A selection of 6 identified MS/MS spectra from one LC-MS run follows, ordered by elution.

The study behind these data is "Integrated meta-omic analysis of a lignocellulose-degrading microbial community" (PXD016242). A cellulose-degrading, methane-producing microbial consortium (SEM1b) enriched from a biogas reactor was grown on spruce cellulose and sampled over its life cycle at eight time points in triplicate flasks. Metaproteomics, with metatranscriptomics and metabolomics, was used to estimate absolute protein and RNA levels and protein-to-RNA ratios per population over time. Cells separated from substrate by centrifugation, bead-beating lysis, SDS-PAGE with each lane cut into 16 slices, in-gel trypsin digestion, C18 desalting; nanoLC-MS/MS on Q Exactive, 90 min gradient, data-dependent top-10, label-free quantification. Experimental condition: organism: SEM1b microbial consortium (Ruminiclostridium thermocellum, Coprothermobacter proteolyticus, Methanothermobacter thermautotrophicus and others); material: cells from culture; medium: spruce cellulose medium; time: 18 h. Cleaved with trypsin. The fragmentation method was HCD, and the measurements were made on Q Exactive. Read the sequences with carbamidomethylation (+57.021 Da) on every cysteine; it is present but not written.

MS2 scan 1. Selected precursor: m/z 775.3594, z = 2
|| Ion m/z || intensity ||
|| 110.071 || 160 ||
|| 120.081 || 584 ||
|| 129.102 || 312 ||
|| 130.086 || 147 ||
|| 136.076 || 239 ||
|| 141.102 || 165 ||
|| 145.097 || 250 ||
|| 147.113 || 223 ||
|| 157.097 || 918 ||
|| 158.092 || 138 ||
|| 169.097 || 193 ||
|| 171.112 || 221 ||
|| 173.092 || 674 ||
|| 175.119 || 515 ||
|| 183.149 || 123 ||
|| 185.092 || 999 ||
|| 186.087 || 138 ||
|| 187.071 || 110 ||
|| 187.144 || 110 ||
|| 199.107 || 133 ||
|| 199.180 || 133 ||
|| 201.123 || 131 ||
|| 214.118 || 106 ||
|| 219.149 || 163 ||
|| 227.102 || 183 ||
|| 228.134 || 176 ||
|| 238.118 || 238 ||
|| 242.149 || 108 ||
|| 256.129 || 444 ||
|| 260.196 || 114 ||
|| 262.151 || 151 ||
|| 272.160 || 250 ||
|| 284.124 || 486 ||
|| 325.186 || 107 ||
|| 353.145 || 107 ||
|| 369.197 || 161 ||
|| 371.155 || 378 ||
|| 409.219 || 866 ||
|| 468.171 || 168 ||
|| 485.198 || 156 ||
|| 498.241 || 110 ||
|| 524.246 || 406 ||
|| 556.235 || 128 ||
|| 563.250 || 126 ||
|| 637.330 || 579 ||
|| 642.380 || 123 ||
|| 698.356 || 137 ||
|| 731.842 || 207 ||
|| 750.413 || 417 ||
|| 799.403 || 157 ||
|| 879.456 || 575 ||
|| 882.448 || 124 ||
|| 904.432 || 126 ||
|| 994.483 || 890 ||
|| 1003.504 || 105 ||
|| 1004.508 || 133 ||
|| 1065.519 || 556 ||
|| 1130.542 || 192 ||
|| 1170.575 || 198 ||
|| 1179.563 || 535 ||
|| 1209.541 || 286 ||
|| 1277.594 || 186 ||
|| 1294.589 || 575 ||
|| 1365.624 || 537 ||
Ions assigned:
m/z 175.12: y1 +R
m/z 262.15: y2 +S
m/z 409.22: y3 +F
m/z 524.25: y4 +D
m/z 637.33: y5 +L
m/z 750.41: y6 +I
m/z 879.46: y7 +E
m/z 994.48: y8 +D
m/z 1065.52: y9 +A
m/z 1179.56: y10 +N
m/z 1294.59: y11 +D
m/z 1365.62: y12 +A
m/z 731.84: y13^2+ +P
m/z 185.09: b2 +SP
m/z 256.13: b3 +A
m/z 371.16: b4 +D
m/z 485.20: b5 +N
m/z 556.24: b6 +A
m/z 158.09: y1-NH3
m/z 238.12: b3-H2O
m/z 353.15: b4-H2O
m/z 468.17: b5-NH3
m/z 157.10: a2
m/z 228.13: a3
m/z 141.10: internal-PA-CO
m/z 169.10: internal-PA
m/z 186.09: internal-NA
m/z 187.07: internal-AD
m/z 284.12: internal-PAD
m/z 120.08: F immonium
Putative IDs: {"SPADNADEILDFSR": 0.99}
Chemical formula: C65H100N18O26 | Organism: Acetivibrio thermocellus

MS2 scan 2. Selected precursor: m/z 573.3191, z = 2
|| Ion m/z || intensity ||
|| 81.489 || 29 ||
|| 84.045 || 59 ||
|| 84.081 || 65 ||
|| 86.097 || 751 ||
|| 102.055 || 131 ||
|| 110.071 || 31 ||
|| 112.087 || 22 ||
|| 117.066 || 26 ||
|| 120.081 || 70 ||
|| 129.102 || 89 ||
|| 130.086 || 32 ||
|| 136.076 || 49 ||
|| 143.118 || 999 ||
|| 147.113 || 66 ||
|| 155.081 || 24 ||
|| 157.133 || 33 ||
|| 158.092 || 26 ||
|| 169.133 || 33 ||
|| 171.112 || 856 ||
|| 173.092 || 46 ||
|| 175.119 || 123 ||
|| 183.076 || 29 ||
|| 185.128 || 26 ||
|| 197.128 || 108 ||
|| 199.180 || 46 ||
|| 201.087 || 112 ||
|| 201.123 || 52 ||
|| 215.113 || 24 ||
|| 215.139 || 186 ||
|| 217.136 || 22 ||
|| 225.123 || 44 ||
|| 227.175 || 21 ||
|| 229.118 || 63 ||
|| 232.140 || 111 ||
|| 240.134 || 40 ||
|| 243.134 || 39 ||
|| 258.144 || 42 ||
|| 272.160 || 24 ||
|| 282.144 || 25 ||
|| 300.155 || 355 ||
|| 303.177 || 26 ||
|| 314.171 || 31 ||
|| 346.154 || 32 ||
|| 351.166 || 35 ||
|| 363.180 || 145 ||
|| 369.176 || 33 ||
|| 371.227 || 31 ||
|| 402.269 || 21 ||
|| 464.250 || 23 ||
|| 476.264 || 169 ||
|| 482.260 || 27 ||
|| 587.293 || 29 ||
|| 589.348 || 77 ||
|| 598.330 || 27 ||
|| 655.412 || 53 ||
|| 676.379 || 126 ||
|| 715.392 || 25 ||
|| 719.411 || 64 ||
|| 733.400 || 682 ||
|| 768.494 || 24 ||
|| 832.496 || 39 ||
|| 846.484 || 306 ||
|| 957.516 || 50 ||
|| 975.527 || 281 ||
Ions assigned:
m/z 175.12: y1 +R
m/z 232.14: y2 +G
m/z 363.18: y3 +M
m/z 476.26: y4 +L
m/z 589.35: y5 +L
m/z 676.38: y6 +S
m/z 733.40: y7 +G
m/z 846.48: y8 +I
m/z 975.53: y9 +E
m/z 171.11: b2 +AV
m/z 300.16: b3 +E
m/z 158.09: y1-NH3
m/z 215.11: y2-NH3
m/z 346.15: y3-NH3
m/z 715.39: y7-H2O
m/z 957.52: y9-H2O
m/z 282.14: b3-H2O
m/z 143.12: a2
m/z 272.16: a3
m/z 199.18: internal-LL-CO
m/z 201.12: internal-SL
m/z 215.14: internal-EI-CO
m/z 225.12: internal-EI-H2O
m/z 227.18: internal-LL
m/z 229.12: internal-VE
m/z 240.13: internal-IGS-H2O
m/z 243.13: internal-EI
m/z 258.14: internal-IGS
m/z 371.23: internal-IGSL
m/z 84.05: E-H2O immonium
m/z 86.10: L/I immonium
m/z 102.06: E immonium
m/z 112.09: R-NH3 immonium
Putative IDs: {"AVEIGSLLMGR": 0.99}
Chemical formula: C49H88N14O15S | Organism: Coprothermobacter proteolyticus

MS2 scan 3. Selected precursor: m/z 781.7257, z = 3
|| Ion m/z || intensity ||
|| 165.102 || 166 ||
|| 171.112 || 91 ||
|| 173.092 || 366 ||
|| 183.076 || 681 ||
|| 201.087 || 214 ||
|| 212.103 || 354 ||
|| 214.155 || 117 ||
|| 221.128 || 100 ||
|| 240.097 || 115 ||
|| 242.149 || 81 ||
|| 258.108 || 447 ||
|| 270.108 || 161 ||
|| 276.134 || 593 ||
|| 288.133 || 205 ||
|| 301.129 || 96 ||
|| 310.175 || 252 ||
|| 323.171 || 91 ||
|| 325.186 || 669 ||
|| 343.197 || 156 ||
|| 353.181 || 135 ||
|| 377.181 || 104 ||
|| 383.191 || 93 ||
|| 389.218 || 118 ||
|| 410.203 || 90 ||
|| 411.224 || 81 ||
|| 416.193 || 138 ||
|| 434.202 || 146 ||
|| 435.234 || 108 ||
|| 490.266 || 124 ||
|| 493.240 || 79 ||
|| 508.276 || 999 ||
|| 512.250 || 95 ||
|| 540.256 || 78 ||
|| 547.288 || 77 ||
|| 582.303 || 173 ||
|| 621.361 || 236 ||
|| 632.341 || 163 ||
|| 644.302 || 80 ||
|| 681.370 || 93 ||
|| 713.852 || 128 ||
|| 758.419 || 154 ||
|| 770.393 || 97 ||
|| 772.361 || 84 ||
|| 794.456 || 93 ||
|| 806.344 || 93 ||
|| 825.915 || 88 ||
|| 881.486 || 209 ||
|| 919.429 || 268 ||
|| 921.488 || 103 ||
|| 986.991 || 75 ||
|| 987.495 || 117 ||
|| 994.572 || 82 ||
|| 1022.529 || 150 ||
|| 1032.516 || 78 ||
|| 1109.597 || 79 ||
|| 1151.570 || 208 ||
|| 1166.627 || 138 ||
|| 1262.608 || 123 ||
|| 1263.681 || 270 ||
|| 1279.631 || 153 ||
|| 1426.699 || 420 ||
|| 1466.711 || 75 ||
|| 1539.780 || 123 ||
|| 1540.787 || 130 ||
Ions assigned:
m/z 310.18: y2 +YK
m/z 411.22: y3 +T
m/z 508.28: y4 +P
m/z 621.36: y5 +L
m/z 758.42: y6 +H
m/z 921.49: y7 +Y
m/z 1022.53: y8 +T
m/z 1151.57: y9 +E
m/z 1279.63: y10 +Q
m/z 1426.70: y11 +F
m/z 713.85: y11^2+
m/z 1539.78: y12 +I
m/z 770.39: y12^2+
m/z 986.99: y16^2+
m/z 201.09: b2 +EA
m/z 258.11: b3 +G
m/z 490.27: y4-H2O
m/z 1262.61: y10-NH3
m/z 825.92: y13-NH3^2+
m/z 183.08: b2-H2O
m/z 240.10: b3-H2O
m/z 353.18: b4-H2O
m/z 410.20: b5-H2O
m/z 173.09: a2
m/z 171.11: internal-GI
m/z 214.16: internal-QI-CO
m/z 242.15: internal-QI
m/z 276.13: internal-FQ
m/z 301.13: internal-YH
m/z 377.18: internal-TFQ
m/z 389.22: internal-FQI
m/z 434.20: internal-GTFQ
m/z 987.50: y16^2+ 13C
m/z 1540.79: y12 13C
Putative IDs: {"EAGIGTFQIFQETYHLPTYK": 0.99}
Chemical formula: C110H159N25O32 | Organism: Coprothermobacter proteolyticus

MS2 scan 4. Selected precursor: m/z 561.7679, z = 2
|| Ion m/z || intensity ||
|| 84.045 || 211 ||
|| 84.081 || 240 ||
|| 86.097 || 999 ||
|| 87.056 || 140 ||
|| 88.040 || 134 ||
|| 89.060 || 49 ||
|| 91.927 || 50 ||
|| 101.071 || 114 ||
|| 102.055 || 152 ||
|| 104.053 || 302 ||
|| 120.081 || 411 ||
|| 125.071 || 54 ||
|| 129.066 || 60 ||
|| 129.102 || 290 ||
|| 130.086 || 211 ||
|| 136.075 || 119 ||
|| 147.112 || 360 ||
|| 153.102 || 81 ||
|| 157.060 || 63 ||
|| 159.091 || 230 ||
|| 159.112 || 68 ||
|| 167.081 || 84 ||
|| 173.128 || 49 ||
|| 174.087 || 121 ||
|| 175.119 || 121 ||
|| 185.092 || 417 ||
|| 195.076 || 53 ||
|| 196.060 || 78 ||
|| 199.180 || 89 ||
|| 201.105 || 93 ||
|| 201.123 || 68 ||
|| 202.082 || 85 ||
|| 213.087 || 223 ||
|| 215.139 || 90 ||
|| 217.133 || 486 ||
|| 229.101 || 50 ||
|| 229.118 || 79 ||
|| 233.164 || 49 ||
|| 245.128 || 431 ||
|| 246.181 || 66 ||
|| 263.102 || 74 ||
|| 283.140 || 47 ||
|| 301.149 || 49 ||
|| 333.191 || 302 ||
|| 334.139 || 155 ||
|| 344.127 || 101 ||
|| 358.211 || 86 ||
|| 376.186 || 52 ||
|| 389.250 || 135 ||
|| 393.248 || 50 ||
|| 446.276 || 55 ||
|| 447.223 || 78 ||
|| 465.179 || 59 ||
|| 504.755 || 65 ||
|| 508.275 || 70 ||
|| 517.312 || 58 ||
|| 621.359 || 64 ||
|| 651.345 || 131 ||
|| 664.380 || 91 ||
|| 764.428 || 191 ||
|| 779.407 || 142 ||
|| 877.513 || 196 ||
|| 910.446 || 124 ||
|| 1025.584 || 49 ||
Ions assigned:
m/z 147.11: y1 +K
m/z 333.19: y2 +W
m/z 446.28: y3 +L
m/z 517.31: y4 +A
m/z 664.38: y5 +F
m/z 779.41: y6 +D
m/z 910.45: y7 +M
m/z 213.09: b2 +DP
m/z 344.13: b3 +M
m/z 129.10: y1-H2O
m/z 130.09: y1-NH3
m/z 195.08: b2-H2O
m/z 88.04: a1
m/z 185.09: a2
m/z 201.11: internal-PM-CO
m/z 229.10: internal-PM
m/z 263.10: internal-DF
m/z 334.14: internal-DFA
m/z 447.22: internal-DFAL
m/z 465.18: internal-MDFA
m/z 84.08: K-NH3 immonium
m/z 86.10: L/I immonium
m/z 104.05: M immonium
m/z 120.08: F immonium
m/z 159.09: W immonium
Putative IDs: {"DPMDFALWK": 0.99}
Chemical formula: C53H75N11O14S | Organism: Acetivibrio thermocellus
Apparently also in the isolation window: NSVELQEM(ox)LLDFVK/3 at m/z 560.95, with b2 202.08, y2 246.18, b3 301.15, y3 393.25, y4 508.28, y5 621.36

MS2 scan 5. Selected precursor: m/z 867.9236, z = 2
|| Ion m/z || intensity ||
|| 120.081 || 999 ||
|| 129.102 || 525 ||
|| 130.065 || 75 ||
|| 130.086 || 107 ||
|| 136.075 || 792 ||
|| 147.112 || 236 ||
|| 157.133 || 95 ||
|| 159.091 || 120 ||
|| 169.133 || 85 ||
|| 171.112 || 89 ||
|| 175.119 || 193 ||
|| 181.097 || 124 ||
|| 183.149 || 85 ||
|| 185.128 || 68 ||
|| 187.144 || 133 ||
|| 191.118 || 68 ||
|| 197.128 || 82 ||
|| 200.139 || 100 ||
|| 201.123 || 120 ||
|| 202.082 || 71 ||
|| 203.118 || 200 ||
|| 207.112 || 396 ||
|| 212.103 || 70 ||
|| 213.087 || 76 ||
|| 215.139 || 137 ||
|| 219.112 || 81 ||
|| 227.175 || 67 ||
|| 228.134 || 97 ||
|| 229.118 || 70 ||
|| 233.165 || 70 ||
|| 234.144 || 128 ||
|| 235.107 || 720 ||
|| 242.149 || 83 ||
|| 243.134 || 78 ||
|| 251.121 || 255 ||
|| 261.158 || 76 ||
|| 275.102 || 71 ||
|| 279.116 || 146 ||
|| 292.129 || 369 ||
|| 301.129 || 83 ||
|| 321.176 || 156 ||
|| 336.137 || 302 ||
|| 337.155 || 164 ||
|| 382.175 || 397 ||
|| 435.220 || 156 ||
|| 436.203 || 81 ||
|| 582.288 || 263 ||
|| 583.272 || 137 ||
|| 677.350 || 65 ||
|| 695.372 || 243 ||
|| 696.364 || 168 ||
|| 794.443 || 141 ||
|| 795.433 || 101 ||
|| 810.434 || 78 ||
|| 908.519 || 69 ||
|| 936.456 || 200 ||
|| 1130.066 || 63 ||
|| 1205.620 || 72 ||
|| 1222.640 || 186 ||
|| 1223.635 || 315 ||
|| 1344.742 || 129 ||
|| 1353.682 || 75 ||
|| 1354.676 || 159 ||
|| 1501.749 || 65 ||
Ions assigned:
m/z 147.11: y1 +K
m/z 234.14: y2 +S
m/z 321.18: y3 +S
m/z 435.22: y4 +N
m/z 582.29: y5 +F
m/z 695.37: y6 +I
m/z 794.44: y7 +V
m/z 1222.64: y12
m/z 1353.68: y13 +M
m/z 677.35: y13^2+
m/z 235.11: b2 +YA
m/z 382.18: b3 +F
m/z 129.10: y1-H2O
m/z 130.09: y1-NH3
m/z 1205.62: y12-NH3
m/z 207.11: a2
m/z 191.12: internal-AF-CO
m/z 200.14: internal-NL-CO
m/z 202.08: internal-SN
m/z 219.11: internal-AF
m/z 228.13: internal-NL
m/z 233.17: internal-IF-CO
m/z 251.12: internal-FM-CO
m/z 261.16: internal-IF
m/z 279.12: internal-FM
m/z 336.14: internal-FMG
m/z 120.08: F immonium
m/z 136.08: Y immonium
Putative IDs: {"YAFMGGSNLVIFNSSK": 0.90}
Chemical formula: C79H119N19O23S | Organism: Acetivibrio thermocellus

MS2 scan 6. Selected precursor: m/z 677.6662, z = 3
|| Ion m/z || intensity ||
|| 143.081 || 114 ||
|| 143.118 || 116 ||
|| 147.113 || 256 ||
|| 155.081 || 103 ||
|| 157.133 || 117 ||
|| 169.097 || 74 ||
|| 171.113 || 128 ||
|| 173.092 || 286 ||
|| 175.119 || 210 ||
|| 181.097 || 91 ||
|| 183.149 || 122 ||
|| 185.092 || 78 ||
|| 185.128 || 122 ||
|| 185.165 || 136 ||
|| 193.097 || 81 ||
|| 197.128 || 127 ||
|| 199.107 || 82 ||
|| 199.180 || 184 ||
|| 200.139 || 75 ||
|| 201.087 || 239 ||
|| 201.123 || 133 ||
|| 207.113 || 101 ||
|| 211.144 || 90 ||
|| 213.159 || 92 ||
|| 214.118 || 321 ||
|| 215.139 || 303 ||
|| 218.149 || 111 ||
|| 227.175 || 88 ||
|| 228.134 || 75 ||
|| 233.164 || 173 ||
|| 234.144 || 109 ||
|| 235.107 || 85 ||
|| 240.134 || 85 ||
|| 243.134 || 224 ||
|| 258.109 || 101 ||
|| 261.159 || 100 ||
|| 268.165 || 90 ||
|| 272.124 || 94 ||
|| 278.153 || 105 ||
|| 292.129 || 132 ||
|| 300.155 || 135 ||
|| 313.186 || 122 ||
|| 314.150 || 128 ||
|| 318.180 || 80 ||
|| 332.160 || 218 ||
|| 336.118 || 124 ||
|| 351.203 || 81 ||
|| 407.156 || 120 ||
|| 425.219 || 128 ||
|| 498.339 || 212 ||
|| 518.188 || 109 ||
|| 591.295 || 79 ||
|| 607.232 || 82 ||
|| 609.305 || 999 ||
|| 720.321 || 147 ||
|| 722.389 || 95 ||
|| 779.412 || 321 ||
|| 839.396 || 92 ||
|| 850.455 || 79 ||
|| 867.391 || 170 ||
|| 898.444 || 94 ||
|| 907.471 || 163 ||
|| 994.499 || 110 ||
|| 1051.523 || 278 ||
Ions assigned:
m/z 147.11: y1 +K
m/z 278.15: y2 +M
m/z 425.22: y3 +F
m/z 609.31: y5 +PS
m/z 722.39: y6 +L
m/z 779.41: y7 +G
m/z 850.46: y8 +A
m/z 907.47: y9 +G
m/z 994.50: y10 +S
m/z 1051.52: y11 +G
m/z 201.09: b2 +AE
m/z 258.11: b3 +G
m/z 607.23: b6 +YDA
m/z 720.32: b7 +I
m/z 867.39: b8 +F
m/z 591.30: y5-H2O
m/z 518.19: b5-H2O
m/z 173.09: a2
m/z 839.40: a8
m/z 268.17: internal-GLP
m/z 300.16: internal-DAI
m/z 314.15: internal-PSF-H2O
m/z 318.18: internal-FIG
m/z 332.16: internal-PSF
m/z 336.12: internal-GYD
m/z 407.16: internal-GYDA
Putative IDs: {"AEGYDAIFIGSGAGLPSFMK": 0.99}
Chemical formula: C93H139N21O28S | Organism: Acetivibrio thermocellus